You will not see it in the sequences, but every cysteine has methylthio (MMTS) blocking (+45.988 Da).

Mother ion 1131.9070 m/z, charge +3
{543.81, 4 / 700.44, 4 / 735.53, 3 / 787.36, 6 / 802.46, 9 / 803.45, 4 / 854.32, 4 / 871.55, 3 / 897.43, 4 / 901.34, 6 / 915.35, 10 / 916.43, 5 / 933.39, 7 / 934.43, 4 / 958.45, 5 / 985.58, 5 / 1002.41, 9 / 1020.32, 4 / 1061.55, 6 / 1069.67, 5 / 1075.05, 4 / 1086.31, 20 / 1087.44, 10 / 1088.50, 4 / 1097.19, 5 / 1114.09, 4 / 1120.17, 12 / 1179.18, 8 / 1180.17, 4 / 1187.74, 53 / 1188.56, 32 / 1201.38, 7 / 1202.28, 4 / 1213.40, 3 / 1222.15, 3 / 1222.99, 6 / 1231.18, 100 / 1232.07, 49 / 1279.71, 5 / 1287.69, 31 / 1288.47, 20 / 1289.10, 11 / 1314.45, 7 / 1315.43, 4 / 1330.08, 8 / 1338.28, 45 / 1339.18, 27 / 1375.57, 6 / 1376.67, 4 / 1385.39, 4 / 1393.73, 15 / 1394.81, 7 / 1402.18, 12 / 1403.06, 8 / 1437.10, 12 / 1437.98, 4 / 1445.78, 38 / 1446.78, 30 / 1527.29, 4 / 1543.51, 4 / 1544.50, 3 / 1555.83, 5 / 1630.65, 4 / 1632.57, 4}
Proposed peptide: IGLGYSQTISPGVTIYLSTQLDGQNFNQGGHK
P(correct): 90%
Other contenders: none
Modifications: none; Elemental formula: C150H233N41O49; Monoisotopic mass: 3392.7001 Da; Mass error: -0.3 ppm; Matched intensity: 56%; Bonds covered: 13 of 31; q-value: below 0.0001; Taxon: Bemisia tabaci; Stretches of unproven order: I1-Y5, P11-L17, T19-Q20, G23-Q24, F26-K32
Matched peaks: 787.36 is y7; 901.34 is y8 +N; 1086.31 is y10 +GQ; 543.81 is y10 2+; 1201.38 is y11 +D; 1314.45 is y12 +L; 1543.51 is y14 +TQ; 1630.65 is y15 +S; 1187.74 is y22 2+; 1231.18 is y23 2+ +S; 1287.69 is y24 2+ +I; 1338.28 is y25 2+ +T; 1402.18 is y26 2+ +Q; 1445.78 is y27 2+ +S; 933.39 is b9; 1020.32 is b10 +S; 1097.19 is b21 2+; 802.46 is b8-H2O; 915.35 is b9-H2O; 1002.41 is b10-H2O; 1437.10 is y27-NH3 2+ or y27-H2O 2+; 803.45 is b8-H2O isotope; 934.43 is b9 isotope; 1087.44 is y10 isotope; 1202.28 is y11 isotope; 1315.43 is y12 isotope; 1544.50 is y14 isotope

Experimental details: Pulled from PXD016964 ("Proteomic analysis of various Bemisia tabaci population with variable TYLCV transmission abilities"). Biological source: Bemisia tabaci. Protein cleavage by trypsin. MS/MS acquired on LTQ Orbitrap Velos. MS2 resolution: low (0.5 m/z tolerance).